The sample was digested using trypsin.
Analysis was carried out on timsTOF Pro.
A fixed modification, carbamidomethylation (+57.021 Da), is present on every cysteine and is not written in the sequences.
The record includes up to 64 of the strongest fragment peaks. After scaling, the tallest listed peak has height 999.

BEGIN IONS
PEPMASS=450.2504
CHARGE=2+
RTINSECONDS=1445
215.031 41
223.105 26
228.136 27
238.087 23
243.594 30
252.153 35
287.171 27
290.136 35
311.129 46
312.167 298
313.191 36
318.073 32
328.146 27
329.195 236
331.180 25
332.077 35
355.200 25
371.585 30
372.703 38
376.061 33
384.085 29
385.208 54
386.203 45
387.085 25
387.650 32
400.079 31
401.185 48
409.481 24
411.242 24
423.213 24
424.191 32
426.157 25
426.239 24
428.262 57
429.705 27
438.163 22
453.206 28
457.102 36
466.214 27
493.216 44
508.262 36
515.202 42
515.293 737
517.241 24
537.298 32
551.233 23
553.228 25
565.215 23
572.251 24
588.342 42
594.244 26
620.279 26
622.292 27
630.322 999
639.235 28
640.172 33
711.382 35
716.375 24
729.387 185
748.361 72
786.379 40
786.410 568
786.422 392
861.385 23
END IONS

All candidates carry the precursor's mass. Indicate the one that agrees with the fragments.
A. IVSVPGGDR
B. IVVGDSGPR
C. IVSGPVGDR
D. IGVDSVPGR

Answer D: IGVDSVPGR.

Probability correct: 0.99
Explained peaks: {"y6": 630.322, "y5": 515.293, "y8": 786.410, "y3-NH3": 312.167, "y3": 329.195, "y7": 729.387, "y4": 428.262, "b4": 385.208, "y7-H2O": 711.382}